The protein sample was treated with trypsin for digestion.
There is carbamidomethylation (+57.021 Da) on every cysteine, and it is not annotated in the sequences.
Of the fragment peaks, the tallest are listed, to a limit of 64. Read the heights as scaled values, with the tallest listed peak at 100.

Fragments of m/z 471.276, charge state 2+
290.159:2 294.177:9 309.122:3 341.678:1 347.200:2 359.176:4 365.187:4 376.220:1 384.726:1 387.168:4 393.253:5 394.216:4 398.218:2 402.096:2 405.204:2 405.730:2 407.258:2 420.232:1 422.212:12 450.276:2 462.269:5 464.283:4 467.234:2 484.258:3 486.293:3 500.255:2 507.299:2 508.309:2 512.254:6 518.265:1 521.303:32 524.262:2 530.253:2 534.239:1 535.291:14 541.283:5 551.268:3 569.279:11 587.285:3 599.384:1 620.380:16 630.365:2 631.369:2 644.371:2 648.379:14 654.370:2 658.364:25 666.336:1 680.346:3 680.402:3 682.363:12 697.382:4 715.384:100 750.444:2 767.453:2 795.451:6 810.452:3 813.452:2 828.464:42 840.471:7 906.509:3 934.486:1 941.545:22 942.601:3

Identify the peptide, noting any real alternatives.
LLGHGGLFK - high

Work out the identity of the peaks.
- 294.177: y2
- 407.258: y3
- 464.283: y4
- 521.303: y5
- 658.364: y6
- 715.384: y7
- 828.464: y8
- 535.291: b6
- 648.379: b7
- 795.451: b8
- 630.365: b7-H2O
- 507.299: a6
- 620.380: a7
- 767.453: a8
- 462.269: prec-H2O²⁺
- 941.545: prec
- 365.187: LGHG internal

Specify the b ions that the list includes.
b6, b7 and b8.

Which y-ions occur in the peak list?
y2, y3, y4, y5, y6, y7 and y8.

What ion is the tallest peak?
Assignment for m/z 715.384: y7, i.e. the last 7 residues (GHGGLFK), charge 1+.

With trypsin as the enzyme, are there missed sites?
None present.